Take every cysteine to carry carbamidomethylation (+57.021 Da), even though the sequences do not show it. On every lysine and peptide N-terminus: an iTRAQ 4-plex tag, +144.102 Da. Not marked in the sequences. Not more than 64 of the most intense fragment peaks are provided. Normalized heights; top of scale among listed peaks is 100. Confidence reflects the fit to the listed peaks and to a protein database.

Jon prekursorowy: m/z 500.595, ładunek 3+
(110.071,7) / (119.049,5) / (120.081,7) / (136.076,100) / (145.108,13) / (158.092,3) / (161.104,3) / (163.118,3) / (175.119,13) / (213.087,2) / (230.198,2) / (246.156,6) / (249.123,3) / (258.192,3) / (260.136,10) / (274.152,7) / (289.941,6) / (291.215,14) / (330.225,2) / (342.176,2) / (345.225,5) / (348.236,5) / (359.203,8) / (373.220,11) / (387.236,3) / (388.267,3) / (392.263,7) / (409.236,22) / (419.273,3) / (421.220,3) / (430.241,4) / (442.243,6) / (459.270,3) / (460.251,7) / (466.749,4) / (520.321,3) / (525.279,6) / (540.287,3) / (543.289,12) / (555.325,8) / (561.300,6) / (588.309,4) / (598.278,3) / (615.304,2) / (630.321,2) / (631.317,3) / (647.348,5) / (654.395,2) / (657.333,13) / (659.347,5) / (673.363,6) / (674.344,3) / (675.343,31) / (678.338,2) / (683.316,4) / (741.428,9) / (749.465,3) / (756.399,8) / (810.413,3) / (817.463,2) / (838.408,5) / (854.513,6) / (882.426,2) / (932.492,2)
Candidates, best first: {"EFFN(+0.98)GKEPSR": "very high, 99%"}
Monoisotopic mass: 1498.7660 Da | Intensity explained: 21% | Bonds covered: 6 of 9 | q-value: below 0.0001 | Protein match: Endoplasmic reticulum chaperone BiP (Hspa5, P20029) | Residues: 378-387 | Protein's organism: Mus musculus | Residues the ladder does not order: G5-E7, P8-S9
Fragment ions: 175.119 (y1), 359.203 (y3), 817.463 (y6), 409.236 (y6^2), 932.492 (y7), 466.749 (y7^2), 540.287 (y8^2), 274.152 (b1), 421.220 (b2), 683.316 (b4), 158.092 (y1-NH3), 342.176 (y3-NH3), 246.156 (a1), 120.081 (F immonium), 145.108 (cleaved tag)

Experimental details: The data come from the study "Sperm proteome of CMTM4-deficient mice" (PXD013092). Source organism: Mus musculus. Sample details: material: sperm; itraq mix: Cmtm4 knockout and wild type. The protein sample was treated with trypsin for digestion. Source instrument: Q Exactive.